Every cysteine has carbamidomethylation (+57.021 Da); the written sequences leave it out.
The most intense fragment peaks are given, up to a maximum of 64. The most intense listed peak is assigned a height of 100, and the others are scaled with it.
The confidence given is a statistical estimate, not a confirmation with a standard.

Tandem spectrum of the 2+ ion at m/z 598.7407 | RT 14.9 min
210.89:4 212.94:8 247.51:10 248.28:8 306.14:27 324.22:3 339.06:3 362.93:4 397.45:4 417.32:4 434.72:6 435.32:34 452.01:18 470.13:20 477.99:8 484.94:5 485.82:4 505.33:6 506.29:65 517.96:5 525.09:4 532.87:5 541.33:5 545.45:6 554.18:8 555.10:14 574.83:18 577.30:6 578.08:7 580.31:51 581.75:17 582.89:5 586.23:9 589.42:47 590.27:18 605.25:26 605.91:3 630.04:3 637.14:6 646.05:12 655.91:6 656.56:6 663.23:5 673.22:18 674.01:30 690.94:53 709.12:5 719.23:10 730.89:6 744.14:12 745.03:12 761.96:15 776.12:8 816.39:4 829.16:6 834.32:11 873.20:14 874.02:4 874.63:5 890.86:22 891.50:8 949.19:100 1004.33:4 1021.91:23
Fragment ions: 306.14 = y2+ +MR, 435.32 = y3+ +E, 506.29 = y4+ +A, 605.25 = y5+ +V, 719.23 = y6+ +N, 834.32 = y7+ +D, 949.19 = y8+ +D, 555.10 = y9++ +C, 362.93 = b3+ +SCD, 477.99 = b4+ +D, 690.94 = b6+ +NV, 761.96 = b7+ +A, 673.22 = b6-H2O+, 674.01 = b6-NH3+, 744.14 = b7-H2O+, 745.03 = b7-NH3+, 873.20 = b8-H2O+, 1004.33 = b9-H2O+, 589.42 = parent-H2O++
Call: SCDDNVAEMR
Assignment confidence: high
Modifications: only the fixed ones
Formula: C44H73N15O20S2
Calculated mass: 1195.4598 Da
Explained intensity: 56%
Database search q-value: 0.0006
From protein: Aminotransferase (C8U37_103100, A0A2T5IPG3)
Organism: Trichococcus patagoniensis

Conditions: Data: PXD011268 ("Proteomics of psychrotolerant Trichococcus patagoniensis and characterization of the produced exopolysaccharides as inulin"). Sample: Trichococcus patagoniensis. Conditions of this sample: strain: DSM 18806T; material: cells; treatment: growth at 0 °C; extract: French press lysate, in-gel tryptic digest; fraction: gel slice c. Enzymatic digestion was performed using trypsin. Fragmentation by CID; spectra measured on LTQ Orbitrap. Fragments were measured at unit resolution, so match them within 0.5 m/z.